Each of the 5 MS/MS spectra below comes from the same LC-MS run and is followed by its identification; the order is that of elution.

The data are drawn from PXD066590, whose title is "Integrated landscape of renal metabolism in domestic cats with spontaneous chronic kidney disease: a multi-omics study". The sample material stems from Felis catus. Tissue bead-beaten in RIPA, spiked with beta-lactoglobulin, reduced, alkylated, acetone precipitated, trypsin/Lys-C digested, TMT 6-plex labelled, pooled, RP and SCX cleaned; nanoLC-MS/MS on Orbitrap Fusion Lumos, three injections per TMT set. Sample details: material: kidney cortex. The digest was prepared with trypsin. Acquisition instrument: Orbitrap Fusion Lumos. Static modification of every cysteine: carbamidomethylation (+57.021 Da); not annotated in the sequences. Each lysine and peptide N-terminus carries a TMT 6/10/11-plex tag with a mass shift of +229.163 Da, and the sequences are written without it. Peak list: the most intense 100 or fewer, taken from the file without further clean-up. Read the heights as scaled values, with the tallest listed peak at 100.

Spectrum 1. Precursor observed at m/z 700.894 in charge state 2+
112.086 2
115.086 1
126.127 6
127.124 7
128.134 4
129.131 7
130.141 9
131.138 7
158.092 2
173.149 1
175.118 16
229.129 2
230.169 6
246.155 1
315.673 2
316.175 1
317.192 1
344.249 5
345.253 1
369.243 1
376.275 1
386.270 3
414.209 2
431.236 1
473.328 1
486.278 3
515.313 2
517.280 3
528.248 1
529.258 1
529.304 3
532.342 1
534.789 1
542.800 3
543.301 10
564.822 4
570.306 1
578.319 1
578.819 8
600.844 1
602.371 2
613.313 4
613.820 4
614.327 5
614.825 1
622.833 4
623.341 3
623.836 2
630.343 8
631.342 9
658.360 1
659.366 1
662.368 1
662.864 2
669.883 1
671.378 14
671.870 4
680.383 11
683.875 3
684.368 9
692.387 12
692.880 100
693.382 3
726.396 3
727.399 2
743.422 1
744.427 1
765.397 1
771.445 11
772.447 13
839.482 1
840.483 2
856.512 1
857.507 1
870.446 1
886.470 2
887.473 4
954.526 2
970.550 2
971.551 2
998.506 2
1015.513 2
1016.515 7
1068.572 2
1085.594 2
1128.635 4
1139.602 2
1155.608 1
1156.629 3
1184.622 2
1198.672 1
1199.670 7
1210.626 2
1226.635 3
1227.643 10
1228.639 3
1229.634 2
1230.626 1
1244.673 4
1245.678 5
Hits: {"REDLLNNAAR": 0.99}
Modified residues: only the fixed ones | Theoretical neutral mass: 1399.7735 Da | Protein's organism: Felis catus | Neutral mass: 1399.773 Da
Marked peaks: {"112.086": "imm(R-NH3)", "126.127": "reporter", "127.124": "reporter", "128.134": "reporter", "129.131": "reporter", "130.141": "reporter", "131.138": "reporter", "158.092": "y1-NH3", "175.118": "y1", "229.129": "y2-NH3", "230.169": "intact tag", "246.155": "y2", "317.192": "y3", "386.270": "b1", "414.209": "y4-NH3", "431.236": "y4", "515.313": "b2", "528.248": "y5-NH3", "542.800": "b7^2+", "578.319": "b8^2+", "613.313": "b3-NH3", "630.343": "b3", "658.360": "y6", "726.396": "b4-NH3", "727.399": "b4-NH3 13C", "743.422": "b4", "771.445": "y7", "839.482": "b5-NH3", "856.512": "b5", "886.470": "y8", "970.550": "b6", "1015.513": "y9"}

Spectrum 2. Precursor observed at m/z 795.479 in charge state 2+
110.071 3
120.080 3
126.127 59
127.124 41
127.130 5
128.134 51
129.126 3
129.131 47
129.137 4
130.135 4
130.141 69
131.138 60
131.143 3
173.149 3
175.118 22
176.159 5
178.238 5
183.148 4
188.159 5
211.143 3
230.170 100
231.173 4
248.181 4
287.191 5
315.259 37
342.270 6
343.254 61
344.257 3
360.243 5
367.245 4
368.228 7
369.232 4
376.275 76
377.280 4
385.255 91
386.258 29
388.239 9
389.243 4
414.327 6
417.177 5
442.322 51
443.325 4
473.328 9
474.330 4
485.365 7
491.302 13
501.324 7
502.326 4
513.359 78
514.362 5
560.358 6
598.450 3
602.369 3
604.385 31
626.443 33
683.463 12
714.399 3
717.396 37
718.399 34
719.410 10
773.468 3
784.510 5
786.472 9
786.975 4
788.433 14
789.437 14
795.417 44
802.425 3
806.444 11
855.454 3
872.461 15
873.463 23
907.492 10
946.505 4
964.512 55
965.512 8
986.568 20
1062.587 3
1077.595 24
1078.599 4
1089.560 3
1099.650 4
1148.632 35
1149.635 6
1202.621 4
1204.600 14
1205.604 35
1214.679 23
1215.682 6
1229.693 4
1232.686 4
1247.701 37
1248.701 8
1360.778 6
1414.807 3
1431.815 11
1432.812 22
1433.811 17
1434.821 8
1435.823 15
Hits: {"IVAIGTSDLDK": 0.99}
Modified residues: only the fixed ones | Theoretical neutral mass: 1588.9442 Da | Protein's organism: Felis catus | Neutral mass: 1588.943 Da
Marked peaks: {"126.127": "reporter", "127.124": "reporter", "127.130": "reporter", "128.134": "reporter", "129.126": "reporter", "129.131": "reporter", "129.137": "reporter", "130.135": "reporter", "130.141": "reporter", "131.138": "reporter", "131.143": "reporter", "230.170": "intact tag", "231.173": "intact tag 13C", "315.259": "a1", "343.254": "b1", "344.257": "b1 13C", "376.275": "y1", "377.280": "y1 13C", "414.327": "a2", "442.322": "b2", "443.325": "b2 13C", "485.365": "a3", "491.302": "y2", "513.359": "b3", "514.362": "b3 13C", "598.450": "a4", "604.385": "y3", "626.443": "b4", "683.463": "b5", "784.510": "b6", "786.472": "parent-H2O^2+", "786.975": "parent-H2O^2+ 13C", "788.433": "y5-H2O", "789.437": "y5-H2O 13C", "806.444": "y5", "907.492": "y6", "946.505": "y7-H2O", "964.512": "y7", "965.512": "y7 13C", "986.568": "b8", "1077.595": "y8", "1078.599": "y8 13C", "1099.650": "b9", "1148.632": "y9", "1149.635": "y9 13C", "1214.679": "b10", "1215.682": "b10 13C", "1229.693": "y10-H2O", "1247.701": "y10", "1248.701": "y10 13C"}
Probably co-isolated: GTITDAPGFDPLR (2+), giving y1 175.118, y3 385.255, b2 388.239, b3 501.324, b4 602.369, b5 717.396, y8 872.461, b10 1204.600

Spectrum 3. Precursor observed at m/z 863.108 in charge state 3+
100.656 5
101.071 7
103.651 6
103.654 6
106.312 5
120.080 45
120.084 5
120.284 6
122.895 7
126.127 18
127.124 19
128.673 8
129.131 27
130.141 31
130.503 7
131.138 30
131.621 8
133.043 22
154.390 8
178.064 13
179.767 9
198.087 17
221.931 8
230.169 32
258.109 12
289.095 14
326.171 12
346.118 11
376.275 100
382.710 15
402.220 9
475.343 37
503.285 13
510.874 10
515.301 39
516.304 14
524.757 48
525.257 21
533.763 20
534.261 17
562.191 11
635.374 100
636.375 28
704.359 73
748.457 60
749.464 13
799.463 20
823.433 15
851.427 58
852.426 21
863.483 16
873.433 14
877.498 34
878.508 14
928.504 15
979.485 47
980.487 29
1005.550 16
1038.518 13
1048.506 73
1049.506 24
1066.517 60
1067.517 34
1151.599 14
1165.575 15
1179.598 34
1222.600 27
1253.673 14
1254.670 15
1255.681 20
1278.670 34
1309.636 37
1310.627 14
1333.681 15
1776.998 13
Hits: {"LCGSGFQSIVSGCQEICVK": 0.99}
Modified residues: only the fixed ones | Theoretical neutral mass: 2586.3010 Da | Protein's organism: Felis catus | Neutral mass: 2586.302 Da
Marked peaks: {"101.071": "imm(Q)", "120.080": "imm(F)", "126.127": "reporter", "127.124": "reporter", "129.131": "reporter", "130.141": "reporter", "131.138": "reporter", "133.043": "imm(C(cam))", "230.169": "intact tag", "258.109": "QE internal", "289.095": "CQ internal", "346.118": "GCQ internal", "376.275": "y1", "475.343": "y2", "503.285": "b2", "635.374": "y3", "636.375": "y3 13C", "704.359": "b5", "748.457": "y4", "749.464": "y4 13C", "823.433": "a6", "851.427": "b6", "852.426": "b6 13C", "877.498": "y5", "878.508": "y5 13C", "979.485": "b7", "980.487": "b7 13C", "1005.550": "y6", "1038.518": "a8", "1048.506": "b8-H2O", "1049.506": "b8-H2O 13C", "1066.517": "b8", "1067.517": "b8 13C", "1151.599": "a9", "1179.598": "b9", "1222.600": "y8", "1278.670": "b10", "1309.636": "y9"}
Probably co-isolated: GEVPCTVTTASPLDEPTLAELR (3+), giving b3 515.301, y7 799.463, b6 873.433, y8 928.504, y11 1253.673

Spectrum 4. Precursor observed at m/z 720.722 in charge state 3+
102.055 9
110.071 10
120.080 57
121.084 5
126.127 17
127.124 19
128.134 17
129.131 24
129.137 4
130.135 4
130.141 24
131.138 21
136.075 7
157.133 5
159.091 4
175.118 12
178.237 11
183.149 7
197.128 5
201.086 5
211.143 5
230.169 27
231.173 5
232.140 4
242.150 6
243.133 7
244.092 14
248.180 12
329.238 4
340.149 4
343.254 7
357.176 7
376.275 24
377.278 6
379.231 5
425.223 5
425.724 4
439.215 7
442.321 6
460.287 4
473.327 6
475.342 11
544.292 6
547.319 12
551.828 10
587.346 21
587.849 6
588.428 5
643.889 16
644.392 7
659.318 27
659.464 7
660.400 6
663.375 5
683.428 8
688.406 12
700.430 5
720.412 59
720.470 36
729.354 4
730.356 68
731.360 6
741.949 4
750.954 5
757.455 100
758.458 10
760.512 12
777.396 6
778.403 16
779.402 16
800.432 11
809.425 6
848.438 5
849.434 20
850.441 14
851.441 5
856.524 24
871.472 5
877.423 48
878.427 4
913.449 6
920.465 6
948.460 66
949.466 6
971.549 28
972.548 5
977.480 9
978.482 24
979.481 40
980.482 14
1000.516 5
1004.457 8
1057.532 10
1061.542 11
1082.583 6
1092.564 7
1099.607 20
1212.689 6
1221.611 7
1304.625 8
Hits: {"AQDDAFALQDVPLSSVVR": 0.99}
Modified residues: only the fixed ones | Theoretical neutral mass: 2159.1425 Da | Protein's organism: Felis catus | Neutral mass: 2159.144 Da
Marked peaks: {"120.080": "imm(F)", "121.084": "imm(F) 13C", "126.127": "reporter", "127.124": "reporter", "128.134": "reporter", "129.131": "reporter", "129.137": "reporter", "130.135": "reporter", "130.141": "reporter", "131.138": "reporter", "175.118": "y1", "183.149": "PL-CO internal", "197.128": "VP internal", "211.143": "PL internal", "230.169": "intact tag", "231.173": "intact tag 13C", "242.150": "LQ internal", "244.092": "QD internal", "357.176": "LQD internal", "379.231": "y7^2+", "460.287": "y4", "544.292": "b3", "547.319": "y5", "659.318": "b4", "660.400": "y6", "730.356": "b5", "731.360": "b5 13C", "757.455": "y7", "758.458": "y7 13C", "856.524": "y8", "877.423": "b6", "878.427": "b6 13C", "920.465": "a7", "948.460": "b7", "949.466": "b7 13C", "971.549": "y9", "972.548": "y9 13C", "1061.542": "b8", "1082.583": "y10-NH3", "1099.607": "y10", "1212.689": "y11", "1304.625": "b10"}

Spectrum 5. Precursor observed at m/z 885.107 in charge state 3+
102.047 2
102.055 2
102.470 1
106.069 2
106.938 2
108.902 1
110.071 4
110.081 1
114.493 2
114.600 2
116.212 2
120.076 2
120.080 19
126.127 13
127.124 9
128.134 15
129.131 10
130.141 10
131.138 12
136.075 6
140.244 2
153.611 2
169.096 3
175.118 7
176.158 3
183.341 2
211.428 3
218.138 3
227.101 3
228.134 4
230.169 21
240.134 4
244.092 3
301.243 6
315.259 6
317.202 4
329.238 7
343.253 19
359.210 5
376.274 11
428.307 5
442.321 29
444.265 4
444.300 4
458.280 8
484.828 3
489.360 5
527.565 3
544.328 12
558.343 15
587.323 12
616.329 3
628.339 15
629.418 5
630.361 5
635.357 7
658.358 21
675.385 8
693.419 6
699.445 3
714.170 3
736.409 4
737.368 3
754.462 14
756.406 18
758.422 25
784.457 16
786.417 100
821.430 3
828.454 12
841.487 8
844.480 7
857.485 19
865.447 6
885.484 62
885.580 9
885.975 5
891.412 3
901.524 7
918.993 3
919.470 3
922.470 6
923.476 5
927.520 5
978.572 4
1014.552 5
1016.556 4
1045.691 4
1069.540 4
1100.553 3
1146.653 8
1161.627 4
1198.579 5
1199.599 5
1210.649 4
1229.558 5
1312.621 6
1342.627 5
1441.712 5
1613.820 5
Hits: {"EYITEGFENMPAAFMGM[+15.9949]LK": 0.85}
Modified residues: oxidation on M17 | Theoretical neutral mass: 2652.3043 Da | Protein's organism: Felis catus | Neutral mass: 2652.299 Da
Marked peaks: {"102.055": "imm(E)", "120.080": "imm(F)", "126.127": "reporter", "127.124": "reporter", "128.134": "reporter", "129.131": "reporter", "130.141": "reporter", "131.138": "reporter", "136.075": "imm(Y)", "230.169": "intact tag", "359.210": "b1", "376.274": "y1", "489.360": "y2", "629.418": "y4-CH4SO", "635.357": "b3", "693.419": "y4", "736.409": "b4", "865.447": "b5", "922.470": "b6", "923.476": "b6 13C", "1069.540": "b7", "1146.653": "y9-CH4SO", "1198.579": "b8", "1210.649": "y9", "1312.621": "b9"}